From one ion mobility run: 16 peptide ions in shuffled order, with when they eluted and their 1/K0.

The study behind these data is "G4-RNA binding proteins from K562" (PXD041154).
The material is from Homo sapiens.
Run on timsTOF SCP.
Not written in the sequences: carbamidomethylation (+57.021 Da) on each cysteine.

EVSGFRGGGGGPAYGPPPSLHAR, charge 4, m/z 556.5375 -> 1/K0 0.853, RT 18.5 min
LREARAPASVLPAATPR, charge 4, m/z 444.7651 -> 1/K0 0.809, RT 16.2 min
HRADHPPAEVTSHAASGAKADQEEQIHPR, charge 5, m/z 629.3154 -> 1/K0 0.882, RT 10.1 min
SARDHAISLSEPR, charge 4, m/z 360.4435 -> 1/K0 0.697, RT 13.1 min
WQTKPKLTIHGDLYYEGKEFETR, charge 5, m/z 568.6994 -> 1/K0 0.880, RT 22.5 min
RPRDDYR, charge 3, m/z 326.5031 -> 1/K0 0.644, RT 4.8 min
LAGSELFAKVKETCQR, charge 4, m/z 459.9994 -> 1/K0 0.767, RT 22.4 min
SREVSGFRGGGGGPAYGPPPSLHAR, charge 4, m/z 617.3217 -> 1/K0 0.920, RT 16.5 min
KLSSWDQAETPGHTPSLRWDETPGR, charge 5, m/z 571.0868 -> 1/K0 0.883, RT 23.4 min
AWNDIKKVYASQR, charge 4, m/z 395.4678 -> 1/K0 0.735, RT 18.5 min
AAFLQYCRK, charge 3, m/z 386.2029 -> 1/K0 0.688, RT 17.2 min
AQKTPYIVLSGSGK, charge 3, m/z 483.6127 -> 1/K0 0.771, RT 18.7 min
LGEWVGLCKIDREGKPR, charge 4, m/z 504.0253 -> 1/K0 0.765, RT 21.2 min
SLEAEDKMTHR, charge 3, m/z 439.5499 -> 1/K0 0.717, RT 10.3 min
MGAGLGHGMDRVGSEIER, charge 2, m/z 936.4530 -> 1/K0 1.093, RT 18.8 min
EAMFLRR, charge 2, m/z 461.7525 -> 1/K0 0.806, RT 16.6 min